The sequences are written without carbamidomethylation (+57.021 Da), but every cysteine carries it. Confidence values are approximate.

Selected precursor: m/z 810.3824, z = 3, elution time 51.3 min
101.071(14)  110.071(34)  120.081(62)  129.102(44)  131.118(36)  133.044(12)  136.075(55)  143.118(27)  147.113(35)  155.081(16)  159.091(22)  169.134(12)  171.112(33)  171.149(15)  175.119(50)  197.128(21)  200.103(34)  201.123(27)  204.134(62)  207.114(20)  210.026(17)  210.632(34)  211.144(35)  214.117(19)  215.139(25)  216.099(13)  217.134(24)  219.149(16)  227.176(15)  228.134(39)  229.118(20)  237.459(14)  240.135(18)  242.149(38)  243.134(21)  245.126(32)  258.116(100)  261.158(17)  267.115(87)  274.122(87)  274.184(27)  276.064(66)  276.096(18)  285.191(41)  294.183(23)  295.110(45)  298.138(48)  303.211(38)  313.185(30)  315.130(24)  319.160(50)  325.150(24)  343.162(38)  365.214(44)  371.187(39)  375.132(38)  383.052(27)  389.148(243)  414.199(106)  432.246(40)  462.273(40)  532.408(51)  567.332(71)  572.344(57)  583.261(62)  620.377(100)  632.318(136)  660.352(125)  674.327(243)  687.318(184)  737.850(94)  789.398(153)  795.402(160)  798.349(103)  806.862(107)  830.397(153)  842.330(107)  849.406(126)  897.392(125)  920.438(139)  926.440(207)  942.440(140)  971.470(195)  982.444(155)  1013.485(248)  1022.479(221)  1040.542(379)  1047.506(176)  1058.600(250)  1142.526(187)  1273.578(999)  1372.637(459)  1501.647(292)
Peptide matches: {"LCDVGAAIQEVMESHEVELDGK": "99%"}
PTMs: only the fixed ones | Precursor mass error: +0.1 ppm | Intensity explained: 43% | Bond coverage: 15 of 21 | Protein: Methionine aminopeptidase 2 (PPAR00522_LOCUS16391, A0A7S0YJQ9) | Location: 296-317 | Precursor neutral mass: 2428.125 Da
Fragment assignments:
147.11 → y1
204.13 → y2
319.16 → y3
432.25 → y4
660.35 → y6
789.40 → y7
926.44 → y8
1013.49 → y9
1142.53 → y10
1273.58 → y11
1372.64 → y12
971.47 → y18^2+
274.12 → b2
389.15 → b3
687.32 → b7
129.10 → y1-H2O
806.86 → y14-NH3^2+
200.10 → GAA internal
228.13 → VGA internal
313.19 → AIQ internal
343.16 → DVGA internal
375.13 → CDV internal
101.07 → immonium Q
110.07 → immonium H
133.04 → immonium C(cam)

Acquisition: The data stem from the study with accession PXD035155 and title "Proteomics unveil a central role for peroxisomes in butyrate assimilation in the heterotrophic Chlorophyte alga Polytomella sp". This one is from Polytomella sp. SAG 198.80. Sample conditions: strain: SAG 198.80; material: cells; medium: HBP medium with butyrate (1 gC/L); time: exponential growth phase. Proteins were cut into peptides with trypsin. MS instrument: Q Exactive HF.